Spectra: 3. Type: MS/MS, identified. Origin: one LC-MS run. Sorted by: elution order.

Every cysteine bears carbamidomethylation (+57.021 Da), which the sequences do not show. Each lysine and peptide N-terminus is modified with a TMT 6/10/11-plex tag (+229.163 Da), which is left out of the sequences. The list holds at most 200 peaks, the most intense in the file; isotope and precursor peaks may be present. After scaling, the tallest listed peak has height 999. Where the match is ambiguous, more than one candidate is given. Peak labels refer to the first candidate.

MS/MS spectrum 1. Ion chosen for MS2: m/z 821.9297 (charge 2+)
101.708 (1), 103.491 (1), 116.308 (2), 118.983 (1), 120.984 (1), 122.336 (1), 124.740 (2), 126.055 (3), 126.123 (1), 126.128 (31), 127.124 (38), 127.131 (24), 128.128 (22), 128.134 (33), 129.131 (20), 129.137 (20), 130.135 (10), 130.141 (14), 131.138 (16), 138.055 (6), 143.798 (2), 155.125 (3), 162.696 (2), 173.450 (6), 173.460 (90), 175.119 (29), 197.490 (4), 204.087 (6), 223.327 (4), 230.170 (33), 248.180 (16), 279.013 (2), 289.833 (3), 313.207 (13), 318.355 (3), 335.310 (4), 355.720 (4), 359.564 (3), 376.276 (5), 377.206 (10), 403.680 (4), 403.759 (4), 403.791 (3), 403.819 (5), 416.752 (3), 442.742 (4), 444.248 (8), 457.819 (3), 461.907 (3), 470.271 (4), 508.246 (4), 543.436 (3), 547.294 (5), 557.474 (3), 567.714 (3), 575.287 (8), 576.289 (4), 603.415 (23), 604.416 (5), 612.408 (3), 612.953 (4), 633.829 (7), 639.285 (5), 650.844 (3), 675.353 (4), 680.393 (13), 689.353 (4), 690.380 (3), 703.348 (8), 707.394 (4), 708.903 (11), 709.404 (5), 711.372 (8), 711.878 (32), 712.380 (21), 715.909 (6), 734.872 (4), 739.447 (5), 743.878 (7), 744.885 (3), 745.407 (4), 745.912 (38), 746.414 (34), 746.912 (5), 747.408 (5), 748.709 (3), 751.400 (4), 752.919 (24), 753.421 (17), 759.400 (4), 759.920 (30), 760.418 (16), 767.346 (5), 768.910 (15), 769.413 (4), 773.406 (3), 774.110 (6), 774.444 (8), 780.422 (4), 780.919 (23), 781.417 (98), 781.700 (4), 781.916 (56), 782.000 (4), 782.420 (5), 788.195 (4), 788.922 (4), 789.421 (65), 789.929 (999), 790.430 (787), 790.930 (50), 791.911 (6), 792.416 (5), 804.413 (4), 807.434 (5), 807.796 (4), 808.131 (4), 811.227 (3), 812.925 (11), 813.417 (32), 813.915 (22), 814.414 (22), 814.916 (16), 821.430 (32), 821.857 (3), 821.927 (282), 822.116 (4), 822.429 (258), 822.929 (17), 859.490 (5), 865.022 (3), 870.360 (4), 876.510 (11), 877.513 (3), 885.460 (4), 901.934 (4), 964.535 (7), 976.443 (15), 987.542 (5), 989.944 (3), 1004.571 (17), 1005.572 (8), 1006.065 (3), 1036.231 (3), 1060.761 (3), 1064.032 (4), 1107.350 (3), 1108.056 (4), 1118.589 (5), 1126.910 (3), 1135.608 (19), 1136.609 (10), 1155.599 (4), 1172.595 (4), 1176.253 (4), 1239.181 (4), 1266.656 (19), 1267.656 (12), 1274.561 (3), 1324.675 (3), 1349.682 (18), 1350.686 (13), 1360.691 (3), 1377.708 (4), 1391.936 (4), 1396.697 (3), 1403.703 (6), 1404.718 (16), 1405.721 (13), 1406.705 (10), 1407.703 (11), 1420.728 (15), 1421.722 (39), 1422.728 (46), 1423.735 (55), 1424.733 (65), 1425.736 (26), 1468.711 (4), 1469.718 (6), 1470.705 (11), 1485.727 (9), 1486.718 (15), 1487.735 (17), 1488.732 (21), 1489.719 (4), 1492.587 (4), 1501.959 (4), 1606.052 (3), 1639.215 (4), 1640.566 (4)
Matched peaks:
* 175.119 = y1
* 603.415 = y3
* 876.510 = y6
* 1004.571 = y7
* 1135.608 = y8
* 1266.656 = y9
* 633.829 = y9++
* 377.206 = b1
* 508.246 = b2
* 639.285 = b3
* 767.346 = b4
* 734.872 = b9++
* 859.490 = y6-NH3
* 987.542 = y7-NH3
* 1118.589 = y8-NH3
* 444.248 = b2-CH4SO
* 575.287 = b3-CH4SO
* 703.348 = b4-CH4SO
* 976.443 = b7-CH4SO
* 789.929 = precursor-CH4SO++
* 812.925 = precursor-H2O++
* 813.417 = precursor-NH3++
* 821.927 = precursor++
* 230.170 = intact tag
* 126.123 = tag reporter
* 126.128 = tag reporter
* 127.124 = tag reporter
* 127.131 = tag reporter
* 128.128 = tag reporter
* 128.134 = tag reporter
* 129.131 = tag reporter
* 129.137 = tag reporter
* 130.135 = tag reporter
* 130.141 = tag reporter
* 131.138 = tag reporter
* 576.289 = b3-CH4SO M+1
* 604.416 = y3 M+1
* 790.430 = precursor-CH4SO++ M+1
* 790.930 = precursor-CH4SO++ M+2
* 813.915 = precursor-NH3++ M+1
* 814.414 = precursor-NH3++ M+2
* 814.916 = precursor-NH3++ M+3
* 822.429 = precursor++ M+1
* 822.929 = precursor++ M+2
* 877.513 = y6 M+1
* 1005.572 = y7 M+1
* 1136.609 = y8 M+1
* 1267.656 = y9 M+1
Best hit: M(ox)MMQSGEAKR - 90%
Residues the ladder does not order: S5-E7, A8-K9

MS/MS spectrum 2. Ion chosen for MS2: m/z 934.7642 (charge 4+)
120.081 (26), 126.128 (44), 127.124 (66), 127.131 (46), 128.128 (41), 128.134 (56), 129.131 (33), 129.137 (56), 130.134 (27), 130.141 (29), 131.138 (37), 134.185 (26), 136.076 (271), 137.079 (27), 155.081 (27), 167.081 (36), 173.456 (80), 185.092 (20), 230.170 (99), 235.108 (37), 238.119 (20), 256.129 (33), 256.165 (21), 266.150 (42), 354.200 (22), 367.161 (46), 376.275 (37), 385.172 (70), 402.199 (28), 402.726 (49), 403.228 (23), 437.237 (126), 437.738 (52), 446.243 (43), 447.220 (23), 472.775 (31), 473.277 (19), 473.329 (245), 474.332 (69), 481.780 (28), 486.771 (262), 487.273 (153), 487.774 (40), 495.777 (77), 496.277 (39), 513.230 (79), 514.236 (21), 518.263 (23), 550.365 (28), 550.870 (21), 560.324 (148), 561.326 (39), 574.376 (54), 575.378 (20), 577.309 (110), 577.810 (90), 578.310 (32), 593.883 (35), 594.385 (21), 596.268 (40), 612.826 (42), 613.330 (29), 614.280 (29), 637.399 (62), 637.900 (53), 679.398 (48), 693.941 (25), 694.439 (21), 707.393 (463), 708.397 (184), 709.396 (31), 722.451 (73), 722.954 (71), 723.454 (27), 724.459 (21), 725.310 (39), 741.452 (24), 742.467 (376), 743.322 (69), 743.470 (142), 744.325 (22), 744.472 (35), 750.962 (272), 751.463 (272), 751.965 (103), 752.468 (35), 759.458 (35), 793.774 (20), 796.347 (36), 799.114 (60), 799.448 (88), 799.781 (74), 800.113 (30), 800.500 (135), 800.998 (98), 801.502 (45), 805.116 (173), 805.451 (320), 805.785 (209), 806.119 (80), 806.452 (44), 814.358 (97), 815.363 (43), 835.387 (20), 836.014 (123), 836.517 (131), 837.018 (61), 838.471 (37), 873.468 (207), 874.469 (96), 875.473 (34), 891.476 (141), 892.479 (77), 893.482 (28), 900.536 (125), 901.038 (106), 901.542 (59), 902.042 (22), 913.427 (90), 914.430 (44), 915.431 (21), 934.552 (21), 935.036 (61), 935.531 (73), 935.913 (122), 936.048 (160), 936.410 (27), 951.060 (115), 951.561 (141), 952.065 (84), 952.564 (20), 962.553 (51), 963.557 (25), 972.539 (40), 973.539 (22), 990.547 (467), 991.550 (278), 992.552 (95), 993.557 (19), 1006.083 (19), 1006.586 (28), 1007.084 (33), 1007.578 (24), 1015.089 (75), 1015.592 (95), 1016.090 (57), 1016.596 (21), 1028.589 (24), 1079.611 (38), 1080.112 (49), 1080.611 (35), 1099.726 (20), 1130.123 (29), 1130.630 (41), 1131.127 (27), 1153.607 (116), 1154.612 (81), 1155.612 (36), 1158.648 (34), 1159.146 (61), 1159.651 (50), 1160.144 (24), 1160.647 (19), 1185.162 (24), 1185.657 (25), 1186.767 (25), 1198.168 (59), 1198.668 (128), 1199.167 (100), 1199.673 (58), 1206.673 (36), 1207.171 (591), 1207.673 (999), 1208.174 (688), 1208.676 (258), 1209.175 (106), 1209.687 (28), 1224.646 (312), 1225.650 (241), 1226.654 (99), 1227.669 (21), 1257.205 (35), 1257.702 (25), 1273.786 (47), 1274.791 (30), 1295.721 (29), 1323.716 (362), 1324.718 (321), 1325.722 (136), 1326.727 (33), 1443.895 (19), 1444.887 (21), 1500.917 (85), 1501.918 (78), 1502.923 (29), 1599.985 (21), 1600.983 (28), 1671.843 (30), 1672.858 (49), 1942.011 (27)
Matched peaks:
* 376.275 = y1
* 473.329 = y2
* 574.376 = y3
* 742.467 = y5
* 1099.726 = y6
* 550.365 = y6++
* 1186.767 = y7
* 593.883 = y7++
* 1273.786 = y8
* 637.399 = y8++
* 693.941 = y9++
* 1443.895 = y10
* 722.451 = y10++
* 1500.917 = y11
* 750.962 = y11++
* 1599.985 = y12
* 800.500 = y12++
* 836.014 = y13++
* 900.536 = y14++
* 951.060 = y15++
* 1015.089 = y16++
* 1079.611 = y17++
* 1158.648 = y19++
* 1207.171 = y20++
* 805.116 = y20+++
* 560.324 = b3
* 707.393 = b4
* 891.476 = b6
* 990.547 = b7
* 1153.607 = b8
* 1224.646 = b9
* 1323.716 = b10
* 1006.083 = y16-H2O++
* 1198.168 = y20-H2O++
* 1198.668 = y20-NH3++
* 873.468 = b6-H2O
* 972.539 = b7-H2O
* 679.398 = a4
* 962.553 = a7
* 1295.721 = a10
* 155.081 = internal PG
* 167.081 = internal PS-H2O
* 185.092 = internal PS
* 235.108 = internal YA
* 238.119 = internal PGT-H2O
* 256.129 = internal PGT
* 385.172 = internal PGTE
* 513.230 = internal PGTEQ
* 518.263 = internal PSVYA
* 614.280 = internal PGTEQT
* 120.081 = Imm-F
* 136.076 = Imm-Y
* 230.170 = intact tag
* 126.128 = tag reporter
* 127.124 = tag reporter
* 127.131 = tag reporter
* 128.128 = tag reporter
* 128.134 = tag reporter
* 129.131 = tag reporter
* 129.137 = tag reporter
* 130.134 = tag reporter
* 130.141 = tag reporter
* 131.138 = tag reporter
* 137.079 = Imm-Y M+1
* 474.332 = y2 M+1
* 514.236 = internal PGTEQ M+1
* 550.870 = y6++ M+1
* 561.326 = b3 M+1
* 575.378 = y3 M+1
* 594.385 = y7++ M+1
* 637.900 = y8++ M+1
* 694.439 = y9++ M+1
* 708.397 = b4 M+1
* 709.396 = b4 M+2
* 722.954 = y10++ M+1
* 723.454 = y10++ M+2
* 743.470 = y5 M+1
* 744.472 = y5 M+2
* 751.463 = y11++ M+1
* 751.965 = y11++ M+2
* 752.468 = y11++ M+3
* 800.998 = y12++ M+1
* 801.502 = y12++ M+2
* 805.451 = y20+++ M+1
* 805.785 = y20+++ M+2
* 806.119 = y20+++ M+3
* 836.517 = y13++ M+1
* 837.018 = y13++ M+2
* 874.469 = b6-H2O M+1
* 875.473 = b6-H2O M+2
* 892.479 = b6 M+1
* 893.482 = b6 M+2
* 901.038 = y14++ M+1
* 901.542 = y14++ M+2
* 902.042 = y14++ M+3
* 951.561 = y15++ M+1
* 952.065 = y15++ M+2
* 952.564 = y15++ M+3
* 963.557 = a7 M+1
* 973.539 = b7-H2O M+1
* 991.550 = b7 M+1
* 992.552 = b7 M+2
* 993.557 = b7 M+3
* 1006.586 = y16-H2O++ M+1
* 1007.084 = y16-H2O++ M+2
* 1007.578 = y16-H2O++ M+3
* 1015.592 = y16++ M+1
* 1016.090 = y16++ M+2
* 1016.596 = y16++ M+3
* 1080.112 = y17++ M+1
* 1080.611 = y17++ M+2
* 1154.612 = b8 M+1
* 1155.612 = b8 M+2
* 1159.146 = y19++ M+1
* 1159.651 = y19++ M+2
* 1160.144 = y19++ M+3
* 1199.167 = y20-NH3++ M+1
* 1199.673 = y20-NH3++ M+2
* 1207.673 = y20++ M+1
* 1208.174 = y20++ M+2
* 1208.676 = y20++ M+3
* 1225.650 = b9 M+1
* 1226.654 = b9 M+2
* 1274.791 = y8 M+1
* 1324.718 = b10 M+1
* 1325.722 = b10 M+2
* 1326.727 = b10 M+3
* 1444.887 = y10 M+1
* 1501.918 = y11 M+1
* 1502.923 = y11 M+2
* 1600.983 = y12 M+1
Best hit: TTQFPSVYAVPGTEQTEAVGGLSSKPATPK - 99%
Residues the ladder does not order: T1-Q3, P5-S6, G12-T13, P26-A27

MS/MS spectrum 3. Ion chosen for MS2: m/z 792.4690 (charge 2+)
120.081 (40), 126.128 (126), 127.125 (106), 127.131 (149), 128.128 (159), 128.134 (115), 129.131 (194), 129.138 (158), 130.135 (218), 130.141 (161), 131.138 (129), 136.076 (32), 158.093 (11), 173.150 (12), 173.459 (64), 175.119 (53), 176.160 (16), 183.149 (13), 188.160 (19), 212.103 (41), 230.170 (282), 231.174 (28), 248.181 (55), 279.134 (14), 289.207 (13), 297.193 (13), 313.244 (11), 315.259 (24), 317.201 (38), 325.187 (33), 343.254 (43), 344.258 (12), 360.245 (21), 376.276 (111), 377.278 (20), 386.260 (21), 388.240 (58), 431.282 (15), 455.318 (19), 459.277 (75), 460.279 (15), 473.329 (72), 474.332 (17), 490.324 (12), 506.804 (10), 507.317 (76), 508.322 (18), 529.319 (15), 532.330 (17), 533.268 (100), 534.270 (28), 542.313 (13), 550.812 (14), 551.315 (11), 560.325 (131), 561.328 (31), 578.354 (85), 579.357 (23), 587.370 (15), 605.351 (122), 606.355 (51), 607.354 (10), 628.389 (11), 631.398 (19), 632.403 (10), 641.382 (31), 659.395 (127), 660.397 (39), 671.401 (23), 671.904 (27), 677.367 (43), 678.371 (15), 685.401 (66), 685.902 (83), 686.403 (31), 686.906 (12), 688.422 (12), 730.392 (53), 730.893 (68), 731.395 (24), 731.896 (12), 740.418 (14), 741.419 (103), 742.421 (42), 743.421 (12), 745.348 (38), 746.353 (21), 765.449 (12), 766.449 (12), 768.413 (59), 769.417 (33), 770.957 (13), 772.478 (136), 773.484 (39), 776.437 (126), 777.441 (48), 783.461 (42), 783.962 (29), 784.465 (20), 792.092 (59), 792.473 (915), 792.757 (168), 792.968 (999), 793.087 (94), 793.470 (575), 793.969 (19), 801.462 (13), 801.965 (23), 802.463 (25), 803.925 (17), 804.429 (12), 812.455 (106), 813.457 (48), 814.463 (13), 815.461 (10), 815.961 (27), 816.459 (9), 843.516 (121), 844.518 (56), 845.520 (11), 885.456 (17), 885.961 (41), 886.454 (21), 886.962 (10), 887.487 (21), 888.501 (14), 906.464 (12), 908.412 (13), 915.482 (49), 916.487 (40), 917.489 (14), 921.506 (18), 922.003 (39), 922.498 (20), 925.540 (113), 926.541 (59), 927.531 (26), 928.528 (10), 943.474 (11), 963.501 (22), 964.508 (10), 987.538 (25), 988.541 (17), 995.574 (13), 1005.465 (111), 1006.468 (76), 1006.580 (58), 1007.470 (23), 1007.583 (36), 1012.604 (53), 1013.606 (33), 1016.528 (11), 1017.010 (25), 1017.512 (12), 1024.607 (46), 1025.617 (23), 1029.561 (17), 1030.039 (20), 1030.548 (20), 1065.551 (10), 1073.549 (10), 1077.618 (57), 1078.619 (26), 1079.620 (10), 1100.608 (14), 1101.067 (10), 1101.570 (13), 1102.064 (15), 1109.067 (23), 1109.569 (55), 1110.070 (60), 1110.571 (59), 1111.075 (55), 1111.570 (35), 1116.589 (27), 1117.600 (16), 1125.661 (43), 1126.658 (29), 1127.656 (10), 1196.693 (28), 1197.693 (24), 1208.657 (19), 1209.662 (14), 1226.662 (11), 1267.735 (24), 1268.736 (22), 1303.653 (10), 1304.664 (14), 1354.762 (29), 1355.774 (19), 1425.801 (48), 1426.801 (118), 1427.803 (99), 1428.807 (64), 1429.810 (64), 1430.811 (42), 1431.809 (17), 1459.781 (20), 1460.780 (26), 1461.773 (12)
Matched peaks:
* 376.276 = y1
* 507.317 = y2
* 578.354 = y3
* 741.419 = y4
* 812.455 = y5
* 925.540 = y6
* 1024.607 = y7
* 1125.661 = y8
* 1196.693 = y9
* 1267.735 = y10
* 317.201 = b1
* 388.240 = b2
* 459.277 = b3
* 560.325 = b4
* 659.395 = b5
* 772.478 = b6
* 843.516 = b7
* 1006.580 = b8
* 1077.618 = b9
* 1208.657 = b10
* 542.313 = b4-H2O
* 641.382 = b5-H2O
* 289.207 = a1
* 360.245 = a2
* 431.282 = a3
* 532.330 = a4
* 631.398 = a5
* 783.461 = precursor-H2O++
* 136.076 = Imm-Y
* 230.170 = intact tag
* 126.128 = tag reporter
* 127.125 = tag reporter
* 127.131 = tag reporter
* 128.128 = tag reporter
* 128.134 = tag reporter
* 129.131 = tag reporter
* 129.138 = tag reporter
* 130.135 = tag reporter
* 130.141 = tag reporter
* 131.138 = tag reporter
* 231.174 = intact tag M+1
* 377.278 = y1 M+1
* 460.279 = b3 M+1
* 508.322 = y2 M+1
* 561.328 = b4 M+1
* 579.357 = y3 M+1
* 632.403 = a5 M+1
* 660.397 = b5 M+1
* 742.421 = y4 M+1
* 743.421 = y4 M+2
* 773.484 = b6 M+1
* 783.962 = precursor-H2O++ M+1
* 784.465 = precursor-H2O++ M+2
* 813.457 = y5 M+1
* 814.463 = y5 M+2
* 815.461 = y5 M+3
* 844.518 = b7 M+1
* 845.520 = b7 M+2
* 926.541 = y6 M+1
* 1007.583 = b8 M+1
* 1025.617 = y7 M+1
* 1078.619 = b9 M+1
* 1079.620 = b9 M+2
* 1126.658 = y8 M+1
* 1127.656 = y8 M+2
* 1197.693 = y9 M+1
* 1209.662 = b10 M+1
* 1268.736 = y10 M+1
Best hit: SAATVLAYAMK - 99%
Residues the ladder does not order: none

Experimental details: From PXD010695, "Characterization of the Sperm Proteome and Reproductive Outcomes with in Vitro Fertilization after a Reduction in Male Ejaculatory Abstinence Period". Biological source: Homo sapiens. Recorded for this sample: material: sperm from semen; clinical group: normal. enzyme=trypsin. Note that the data were acquired on Orbitrap Fusion with HCD fragmentation.